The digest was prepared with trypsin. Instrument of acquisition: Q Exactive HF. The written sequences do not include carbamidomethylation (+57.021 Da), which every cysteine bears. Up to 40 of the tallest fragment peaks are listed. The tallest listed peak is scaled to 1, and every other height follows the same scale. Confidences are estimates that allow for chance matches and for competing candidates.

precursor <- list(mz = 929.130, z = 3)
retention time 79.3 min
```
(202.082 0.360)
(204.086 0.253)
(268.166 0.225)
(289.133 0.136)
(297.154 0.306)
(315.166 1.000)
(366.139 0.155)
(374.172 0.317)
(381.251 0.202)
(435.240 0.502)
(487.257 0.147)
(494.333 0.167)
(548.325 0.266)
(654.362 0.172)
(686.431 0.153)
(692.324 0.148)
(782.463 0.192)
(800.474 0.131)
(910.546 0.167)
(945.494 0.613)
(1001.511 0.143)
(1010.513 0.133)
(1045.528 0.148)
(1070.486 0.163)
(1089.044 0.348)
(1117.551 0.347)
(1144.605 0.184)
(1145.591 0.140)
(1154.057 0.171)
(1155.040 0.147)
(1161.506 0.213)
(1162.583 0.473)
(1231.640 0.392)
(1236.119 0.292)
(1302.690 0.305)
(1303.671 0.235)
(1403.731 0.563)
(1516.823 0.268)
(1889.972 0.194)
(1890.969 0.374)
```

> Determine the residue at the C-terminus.
Arginine, written R.

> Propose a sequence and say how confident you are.
NSLFFSAQ[Deamidated]PFEITASTNNEGNLKVR
P(correct): 0.95

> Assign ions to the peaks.
y6 686.431, y10 1144.605, y11 1231.640, y12 1302.690, y13 1403.731, y14 1516.823, y17 1889.972, y17^2 945.494, y19^2 1045.528, y20^2 1089.044, y21^2 1162.583, y22^2 1236.119, b2 202.082, b3 315.166, y18-NH3^2 1001.511, y21-NH3^2 1154.057, b3-H2O 297.154, internal Q[Deamidated]PF 374.172, internal PFEI 487.257, y17 isotope 1890.969

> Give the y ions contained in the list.
y6, y10, y11, y12, y13, y14, y17, y19, y20, y21 and y22.

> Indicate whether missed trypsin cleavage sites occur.
Yes; the enzyme missed 1, after K23.